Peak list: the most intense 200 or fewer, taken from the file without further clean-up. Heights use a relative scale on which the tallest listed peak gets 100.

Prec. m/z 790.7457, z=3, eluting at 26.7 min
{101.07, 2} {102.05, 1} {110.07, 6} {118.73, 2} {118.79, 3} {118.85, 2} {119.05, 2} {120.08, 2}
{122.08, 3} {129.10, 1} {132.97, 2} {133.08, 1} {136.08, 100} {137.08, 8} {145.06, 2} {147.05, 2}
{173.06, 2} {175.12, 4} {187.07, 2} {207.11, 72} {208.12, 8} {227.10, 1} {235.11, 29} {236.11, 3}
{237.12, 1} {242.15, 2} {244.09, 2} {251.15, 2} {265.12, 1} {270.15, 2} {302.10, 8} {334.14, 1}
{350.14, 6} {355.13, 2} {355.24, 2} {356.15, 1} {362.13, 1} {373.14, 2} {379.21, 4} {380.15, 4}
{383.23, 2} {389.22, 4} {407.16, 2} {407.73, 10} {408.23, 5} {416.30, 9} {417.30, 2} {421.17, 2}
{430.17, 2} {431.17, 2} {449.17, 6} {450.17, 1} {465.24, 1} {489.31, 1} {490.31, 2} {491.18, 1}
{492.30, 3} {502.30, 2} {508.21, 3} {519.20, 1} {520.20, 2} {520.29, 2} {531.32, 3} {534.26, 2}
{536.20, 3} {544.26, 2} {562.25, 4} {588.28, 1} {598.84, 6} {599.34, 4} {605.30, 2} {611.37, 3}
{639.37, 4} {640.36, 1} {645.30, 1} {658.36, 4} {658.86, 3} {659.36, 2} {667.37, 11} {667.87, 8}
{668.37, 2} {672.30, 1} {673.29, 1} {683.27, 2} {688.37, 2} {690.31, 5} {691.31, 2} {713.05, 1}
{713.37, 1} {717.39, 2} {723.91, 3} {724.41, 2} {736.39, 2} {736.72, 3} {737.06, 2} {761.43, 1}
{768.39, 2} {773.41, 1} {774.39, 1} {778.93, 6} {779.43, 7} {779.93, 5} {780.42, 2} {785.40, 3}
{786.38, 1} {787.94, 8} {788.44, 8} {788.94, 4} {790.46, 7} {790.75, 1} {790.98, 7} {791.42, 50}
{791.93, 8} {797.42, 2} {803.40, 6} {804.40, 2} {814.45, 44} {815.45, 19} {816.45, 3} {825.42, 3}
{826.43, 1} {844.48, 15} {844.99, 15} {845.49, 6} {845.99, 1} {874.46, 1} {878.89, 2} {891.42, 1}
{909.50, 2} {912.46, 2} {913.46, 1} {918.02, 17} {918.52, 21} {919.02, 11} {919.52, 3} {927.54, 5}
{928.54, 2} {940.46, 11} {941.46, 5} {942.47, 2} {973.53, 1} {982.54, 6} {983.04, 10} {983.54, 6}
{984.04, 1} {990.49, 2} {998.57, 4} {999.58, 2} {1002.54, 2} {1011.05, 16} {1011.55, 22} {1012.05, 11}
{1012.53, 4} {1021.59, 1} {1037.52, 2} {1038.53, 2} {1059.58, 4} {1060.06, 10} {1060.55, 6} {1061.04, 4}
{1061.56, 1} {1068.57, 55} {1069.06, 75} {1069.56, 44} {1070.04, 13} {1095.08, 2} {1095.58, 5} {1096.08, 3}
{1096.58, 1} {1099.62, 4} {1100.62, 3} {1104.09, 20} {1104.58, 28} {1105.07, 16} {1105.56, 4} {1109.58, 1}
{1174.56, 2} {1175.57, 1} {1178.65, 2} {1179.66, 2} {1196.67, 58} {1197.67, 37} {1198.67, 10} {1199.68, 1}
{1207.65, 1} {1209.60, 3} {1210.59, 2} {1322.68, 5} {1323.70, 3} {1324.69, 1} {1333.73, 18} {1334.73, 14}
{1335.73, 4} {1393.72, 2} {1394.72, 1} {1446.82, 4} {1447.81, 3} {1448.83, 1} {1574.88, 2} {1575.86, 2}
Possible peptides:
- YAN[+0.9840]GEFIQIHPTAIPGEDKLR [99%]
Chemical formula: C107H164N28O33
Mass error: +5.8 ppm
Matched intensity: 79%
Bonds covered: 18 of 20
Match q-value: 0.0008
Protein match: succinate dehydrogenase (DEACI_2530, A0A8S0X5Q6)
Residues: 224-244
Assigned peaks: 136.08 = Imm-Y; 1069.06 = y19²⁺ 13C; 207.11 = a2; 1196.67 = y11; 1068.57 = y19²⁺; 814.45 = y7; 1069.56 = y19²⁺ 13C2; 1197.67 = y11 13C; 235.11 = b2; 1104.58 = y20²⁺ 13C; 1011.55 = y18²⁺ 13C; 918.52 = y16²⁺ 13C; 1104.09 = y20²⁺; 815.45 = y7 13C; 1333.73 = y12; 918.02 = y16²⁺; 1011.05 = y18²⁺; 844.48 = y15²⁺; 844.99 = y15²⁺ 13C; 1334.73 = y12 13C; 667.37 = y12²⁺; 1012.05 = y18²⁺ 13C2; 919.02 = y16²⁺ 13C2; 1198.67 = y11 13C2; 407.73 = y7²⁺; 983.04 = y17²⁺ 13C; 1060.06 = y19-NH3²⁺; 416.30 = y3; 787.94 = y14²⁺; 137.08 = Imm-Y 13C; 208.12 = a2 13C; 788.44 = y14²⁺ 13C; 667.87 = y12²⁺ 13C; 302.10 = int. N[+0.9840]GE; 779.43 = y14-NH3²⁺; 449.17 = int. N[+0.9840]GEF; 982.54 = y17²⁺; 983.54 = y17²⁺ 13C2; 598.84 = y11²⁺; 778.93 = y14-H2O²⁺; 110.07 = Imm-H; 350.14 = b3; 845.49 = y15²⁺ 13C2; 779.93 = y14-NH3²⁺ 13C; 408.23 = y7²⁺ 13C; 1095.58 = y20-NH3²⁺; 927.54 = y8; 1335.73 = y12 13C2; 1099.62 = y10; 658.36 = y12-H2O²⁺; 788.94 = y14²⁺ 13C2; 599.34 = y11²⁺ 13C; 998.57 = y9; 1446.82 = y13; 175.12 = y1; 389.22 = int. FIQ; 379.21 = int. QIH; 658.86 = y12-H2O²⁺ 13C; 816.45 = y7 13C2; 723.91 = y13²⁺; 531.32 = y4; 492.30 = int. IQIH; 1096.08 = y20-NH3²⁺ 13C; 236.11 = b2 13C; 736.72 = y20³⁺ 13C; 919.52 = y16²⁺ 13C3; 1100.62 = y10 13C; 536.20 = b5; 508.21 = a5; 717.39 = y6; 668.37 = y12²⁺ 13C2; 187.07 = int. AN[+0.9840]; 355.24 = int. IQI; 373.14 = int. AN[+0.9840]GE; 173.06 = int. N[+0.9840]G; 737.06 = y20³⁺ 13C2; 1179.66 = y11-H2O 13C; 1095.08 = y20-H2O²⁺; 251.15 = int. IH; 120.08 = Imm-F; 797.42 = y7-NH3; 244.09 = int. AN[+0.9840]G; 724.41 = y13²⁺ 13C; 659.36 = y12-H2O²⁺ 13C2; 928.54 = y8 13C; 270.15 = int. PTA; 1574.88 = y14; 145.06 = int. N[+0.9840]G-CO; 383.23 = int. PTAI; 736.39 = y20³⁺; 407.16 = b4; 1174.56 = b10; 417.30 = y3 13C; 909.50 = y16-NH3²⁺; 1002.54 = y18-NH3²⁺; 683.27 = b6; 242.15 = int. IQ; 1178.65 = y11-H2O; 101.07 = Imm-Q; 1199.68 = y11 13C3; 984.04 = y17²⁺ 13C3; 790.75 = precursor³⁺; 973.53 = y17-H2O²⁺; 450.17 = int. N[+0.9840]GEF 13C; 334.14 = int. GEF; 845.99 = y15²⁺ 13C3; 102.05 = Imm-E; 1175.57 = b10 13C; 1096.58 = y20-NH3²⁺ 13C2

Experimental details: Biological source: Acididesulfobacillus acetoxydans. Experimental condition: strain: DSM 29876; material: cells; medium: anoxic basal medium with glycerol and yeast extract; time: mid-exponential phase; treatment: nitrate as electron acceptor (20 mM nitrate). The proteins underwent trypsin digestion. Precursors were fragmented using HCD; instrument: Orbitrap Exploris 480.